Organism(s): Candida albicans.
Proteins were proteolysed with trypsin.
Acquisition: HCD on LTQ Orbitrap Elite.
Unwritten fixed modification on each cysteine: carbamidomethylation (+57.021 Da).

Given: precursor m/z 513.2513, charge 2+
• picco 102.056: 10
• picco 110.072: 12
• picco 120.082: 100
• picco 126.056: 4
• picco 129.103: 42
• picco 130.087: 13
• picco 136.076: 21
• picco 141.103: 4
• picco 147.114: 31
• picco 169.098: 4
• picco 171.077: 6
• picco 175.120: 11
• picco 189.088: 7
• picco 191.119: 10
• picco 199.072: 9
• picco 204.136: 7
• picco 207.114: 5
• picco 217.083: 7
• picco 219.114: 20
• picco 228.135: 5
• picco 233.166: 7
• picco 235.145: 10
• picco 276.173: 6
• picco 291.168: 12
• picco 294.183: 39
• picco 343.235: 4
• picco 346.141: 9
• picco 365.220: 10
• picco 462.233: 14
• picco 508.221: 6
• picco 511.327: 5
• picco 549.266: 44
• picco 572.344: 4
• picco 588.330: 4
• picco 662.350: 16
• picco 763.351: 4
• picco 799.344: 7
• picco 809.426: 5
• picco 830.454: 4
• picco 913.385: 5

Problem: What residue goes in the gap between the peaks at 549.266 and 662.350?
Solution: The difference is 113.084, which corresponds to leucine or isoleucine (L/I), residue mass 113.084.

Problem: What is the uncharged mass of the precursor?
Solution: It is 1024.488 Da, since (m/z − 1.00728) × 2 gives that value.

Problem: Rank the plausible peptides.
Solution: ESFLSGNSGK
How sure: near certain

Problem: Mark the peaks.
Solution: 102.056 (a1), 120.082 (imm. F), 129.103 (y1-H2O), 130.087 (y1-NH3), 147.114 (y1), 189.088 (a2), 199.072 (b2-H2O), 204.136 (y2), 217.083 (b2), 291.168 (y3), 346.141 (b3-H2O), 462.233 (y5), 549.266 (y6), 662.350 (y7), 809.426 (y8)

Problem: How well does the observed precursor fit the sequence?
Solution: The mass error is +5.4 ppm, as the calculated m/z is 513.2485.

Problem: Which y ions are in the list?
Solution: y1, y2, y3, y5, y6, y7 and y8.

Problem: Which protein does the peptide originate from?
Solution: Fumarate reductase (OSM2, Q5AKX2), residues 40 to 49.

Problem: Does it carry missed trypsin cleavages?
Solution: None.